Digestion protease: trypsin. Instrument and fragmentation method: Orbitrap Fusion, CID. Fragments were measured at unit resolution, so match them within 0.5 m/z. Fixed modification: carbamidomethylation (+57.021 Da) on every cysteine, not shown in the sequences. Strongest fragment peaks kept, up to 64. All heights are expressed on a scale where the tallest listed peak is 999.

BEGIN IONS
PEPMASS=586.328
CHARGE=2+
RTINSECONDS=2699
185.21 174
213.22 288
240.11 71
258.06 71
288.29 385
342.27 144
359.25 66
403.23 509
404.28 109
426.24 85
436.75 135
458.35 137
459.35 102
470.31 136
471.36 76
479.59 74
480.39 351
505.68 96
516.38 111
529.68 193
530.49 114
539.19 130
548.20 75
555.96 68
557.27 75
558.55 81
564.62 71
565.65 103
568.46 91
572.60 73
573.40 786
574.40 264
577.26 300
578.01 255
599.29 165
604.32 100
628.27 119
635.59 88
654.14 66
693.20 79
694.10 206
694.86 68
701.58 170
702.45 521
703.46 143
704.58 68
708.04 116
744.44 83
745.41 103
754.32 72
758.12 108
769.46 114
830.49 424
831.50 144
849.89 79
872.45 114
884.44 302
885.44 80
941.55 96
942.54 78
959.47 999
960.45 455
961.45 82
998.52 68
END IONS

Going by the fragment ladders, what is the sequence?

The precursor has m/z 586.328 and charge 2+, which gives a neutral mass of 1170.641 Da.

From the C-terminus, the y series, with water plus one proton (19.018) as its origin:
y2 288.29: +269.27 = tentatively L/I + R, order unknown
y3 403.23: +114.94 = D
y4 516.38: +113.15 = L/I
y5 573.40: +57.02 = G
y6 702.45: +129.05 = E
y7 830.49: +128.04 = K/Q
y8 959.47: +128.98 = E
MH+ minus the last y ion: 212.18 = tentatively D + P, or L/I + V, order unknown

b series, read from the N-terminus, beginning at a proton (1.007):
b2 213.22: +212.21 = tentatively D + P, or L/I + V, order unknown
b3 342.27: +129.05 = E
b4 470.31: +128.04 = K/Q
b5 599.29: +128.98 = E
b7 769.46: +170.17 = tentatively A + V, or G + L/I, order unknown
b8 884.44: +114.98 = D
Subtract the last b ion from the whole peptide (MH+, less water): 269.20 = tentatively L/I + R, order unknown

What the steps support is [212.21 Da]E(K/Q)EGLD[269.27 Da]; they leave the rest open. Each L may be isoleucine.

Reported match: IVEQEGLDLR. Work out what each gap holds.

212.21 = IV (calculated 212.152)
269.27 = LR (calculated 269.185)
Its calculated mass is 1170.624 Da, and the precursor gives 1170.641.

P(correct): 0.99
Identified fragments: a2 185.21 | b2 213.22 | y2 288.29 | b3 342.27 | y3 403.23 | y3 13C 404.28 | b4 470.31 | y8^2 480.39 | y4 516.38 | y5 573.40 | y5 13C 574.40 | parent-18^2 577.26 | b5 599.29 | y6 702.45 | y6 13C 703.46 | b7 769.46 | y7 830.49 | y7 13C 831.50 | b8 884.44 | b8 13C 885.44 | y8-18 941.55 | y8 959.47 | y8 13C 960.45